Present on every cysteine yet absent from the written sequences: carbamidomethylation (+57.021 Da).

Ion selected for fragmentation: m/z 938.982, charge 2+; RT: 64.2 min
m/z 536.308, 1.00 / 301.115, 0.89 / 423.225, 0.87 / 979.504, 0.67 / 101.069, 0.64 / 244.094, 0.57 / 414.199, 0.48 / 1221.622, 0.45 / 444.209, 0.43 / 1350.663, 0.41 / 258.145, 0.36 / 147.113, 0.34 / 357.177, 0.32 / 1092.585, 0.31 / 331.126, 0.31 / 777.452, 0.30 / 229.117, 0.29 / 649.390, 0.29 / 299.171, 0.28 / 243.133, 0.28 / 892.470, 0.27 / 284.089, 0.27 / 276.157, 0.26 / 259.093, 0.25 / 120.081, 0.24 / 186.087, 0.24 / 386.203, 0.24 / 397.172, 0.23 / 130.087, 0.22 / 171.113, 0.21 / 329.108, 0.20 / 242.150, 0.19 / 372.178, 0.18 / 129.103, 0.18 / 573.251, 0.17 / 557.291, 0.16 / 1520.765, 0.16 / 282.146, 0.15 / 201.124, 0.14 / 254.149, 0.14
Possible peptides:
1) IDQGLEELSDGAIIFEK, 99%
Molecular formula: C83H133N19O30 | Matched intensity: 89% | Bond coverage: 14 of 16 | Source protein: Filament protein A (cfpA, S6A2D1) | Residues whose order the peaks leave open: I1-D2, G11-A12
Interpreted peaks:
m/z 536.308, 1.00 y4 / 301.115, 0.89 internal DQG / 423.225, 0.87 y3 / 979.504, 0.67 y9 / 101.069, 0.64 imm(Q) / 244.094, 0.57 internal DQ / 414.199, 0.48 b4 / 1221.622, 0.45 y11 / 444.209, 0.43 ? / 1350.663, 0.41 y12 / 258.145, 0.36 y2-H2O / 147.113, 0.34 y1 / 357.177, 0.32 b3 / 1092.585, 0.31 y10 / 331.126, 0.31 internal SDGA / 777.452, 0.30 y7 / 229.117, 0.29 b2 / 649.390, 0.29 y5 / 299.171, 0.28 internal QGL / 243.133, 0.28 internal LE / 892.470, 0.27 y8 / 284.089, 0.27 ? / 276.157, 0.26 y2 / 259.093, 0.25 internal EE / 120.081, 0.24 imm(F) / 186.087, 0.24 internal QG / 386.203, 0.24 a4 / 397.172, 0.23 b4-NH3 / 130.087, 0.22 y1-NH3 / 171.113, 0.21 internal GL / 329.108, 0.20 ? / 242.150, 0.19 internal GAI / 372.178, 0.18 internal LEE / 129.103, 0.18 y1-H2O / 573.251, 0.17 ? / 557.291, 0.16 ? / 1520.765, 0.16 y14 / 282.146, 0.15 ? / 201.124, 0.14 a2 / 254.149, 0.14 ?

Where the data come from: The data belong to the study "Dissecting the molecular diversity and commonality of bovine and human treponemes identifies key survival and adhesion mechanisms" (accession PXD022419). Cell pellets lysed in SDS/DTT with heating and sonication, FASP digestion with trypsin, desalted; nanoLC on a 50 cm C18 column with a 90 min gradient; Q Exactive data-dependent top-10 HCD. Conditions of this sample: organism: Treponema pedis; material: cell pellet. Protein cleavage by trypsin. For these measurements the instrument was Q Exactive.